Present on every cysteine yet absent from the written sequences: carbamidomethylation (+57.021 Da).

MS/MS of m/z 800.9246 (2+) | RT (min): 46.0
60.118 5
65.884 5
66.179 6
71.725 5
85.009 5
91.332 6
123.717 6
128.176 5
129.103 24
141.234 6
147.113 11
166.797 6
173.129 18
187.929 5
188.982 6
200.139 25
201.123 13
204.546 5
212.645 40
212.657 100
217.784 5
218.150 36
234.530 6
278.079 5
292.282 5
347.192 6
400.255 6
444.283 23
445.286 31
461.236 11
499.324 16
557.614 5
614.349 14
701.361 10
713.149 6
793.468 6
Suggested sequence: TVAKVDHFLENEAK (prob. 90%)
Modified residues: none
Precursor error: +5.6 ppm
Cleavages seen: 8 of 13
Order taken from the database: T1-V2, A3-K4, H7-E10
Annotated peaks:
147.113 → y1
218.150 → y2
347.192 → y3
461.236 → y4
201.123 → b2
400.255 → b4
499.324 → b5
614.349 → b6
129.103 → y1-H2O
200.139 → y2-H2O
173.129 → a2

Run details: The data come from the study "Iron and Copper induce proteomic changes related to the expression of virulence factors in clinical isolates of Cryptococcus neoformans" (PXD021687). Species: Cryptococcus neoformans VNI. Recorded for this sample: strain: clinical isolate 2807 (VNI); material: cytoplasmic protein extract of yeast cells; medium: minimal medium. The protease used was trypsin. The spectra were recorded on Q Exactive HF.